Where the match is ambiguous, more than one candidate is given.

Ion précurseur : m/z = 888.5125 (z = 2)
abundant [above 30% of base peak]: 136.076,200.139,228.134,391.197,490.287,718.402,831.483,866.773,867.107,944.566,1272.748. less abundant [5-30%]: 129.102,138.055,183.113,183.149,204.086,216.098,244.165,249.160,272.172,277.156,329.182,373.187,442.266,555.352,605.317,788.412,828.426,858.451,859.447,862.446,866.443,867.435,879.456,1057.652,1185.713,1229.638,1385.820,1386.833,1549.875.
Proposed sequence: NLYLSQLIILDTLEK - 99%
Modified residues: none | Molecular formula: C82H138N18O25 | Monoisotopic mass: 1775.0081 Da | Mass error: +1.3 ppm | Explained intensity: 66% | Backbone bonds with an ion: 10 of 14 | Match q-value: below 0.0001 | Protein: Neurofibromin (NF1, P21359) | Species: Homo sapiens
Marked peaks:
- y4, 490.287
- y5, 605.317
- y6, 718.402
- y7, 831.483
- y8, 944.566
- y9, 1057.652
- y10, 1185.713
- y11, 1272.748
- y12, 1385.820
- b2, 228.134
- b3, 391.197
- y1-H2O, 129.102
- b3-H2O, 373.187
- a2, 200.139
- SQ internal, 216.098
- LY-CO internal, 249.160
- LY internal, 277.156
- LSQ internal, 329.182
- LSQL internal, 442.266
- immonium Y, 136.076
- y12 13C, 1386.833

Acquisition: Derived from Homo sapiens. Experimental condition: strain: HEK293T; material: cells; treatment: paclitaxel (mitotic arrest); time: mitosis; medium: DMEM with 10% fetal bovine serum; extract: anti-FLAG immunoprecipitation, in-gel digest. The protein sample was treated with trypsin for digestion. Measured on Q Exactive HF (HCD).